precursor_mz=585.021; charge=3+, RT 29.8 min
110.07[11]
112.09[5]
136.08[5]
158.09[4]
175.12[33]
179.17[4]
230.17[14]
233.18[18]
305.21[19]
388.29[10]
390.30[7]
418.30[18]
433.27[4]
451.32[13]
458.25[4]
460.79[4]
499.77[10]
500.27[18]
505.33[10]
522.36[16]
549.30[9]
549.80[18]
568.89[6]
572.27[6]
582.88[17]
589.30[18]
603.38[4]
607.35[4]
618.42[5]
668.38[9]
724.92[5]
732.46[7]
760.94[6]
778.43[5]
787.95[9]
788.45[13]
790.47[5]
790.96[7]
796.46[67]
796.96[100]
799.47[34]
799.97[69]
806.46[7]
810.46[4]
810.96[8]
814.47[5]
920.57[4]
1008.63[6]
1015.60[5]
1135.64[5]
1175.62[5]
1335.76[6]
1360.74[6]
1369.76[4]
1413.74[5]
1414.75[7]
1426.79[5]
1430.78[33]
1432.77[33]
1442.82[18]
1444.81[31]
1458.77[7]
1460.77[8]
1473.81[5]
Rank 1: (tmtpro)-LSINK(tmtpro)PTSER, 99%
Modifications: a TMTpro tag on the N-terminus and a TMTpro tag on K5; Molecular formula: C64[13C]14H135N17[15N]4O23; Calculated mass: 1752.0391 Da; Cleavages seen: 6 of 9; Species: Homo sapiens; Precursor neutral mass: 1752.041 Da
Ions assigned: 175.12: y1, 305.21: whole tag, 589.30: y5, 418.30: b1, 582.88: b5^2, 505.33: b2, 668.38: y9^2, 390.30: a1, 732.46: b4, 1335.76: y9, 572.27: y5-NH3, 1135.64: y7, 112.09: imm. R-NH3, 618.42: b3, 158.09: y1-NH3

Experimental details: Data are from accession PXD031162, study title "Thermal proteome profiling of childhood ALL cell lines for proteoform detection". Species of origin: Homo sapiens. Sample details: material: cells; health: childhood B cell precursor acute lymphoblastic leukemia; extract: soluble protein after heat treatment; fraction: 56. The proteins were cleaved with trypsin. Instrument used: Q Exactive HF. Fragmentation used: HCD.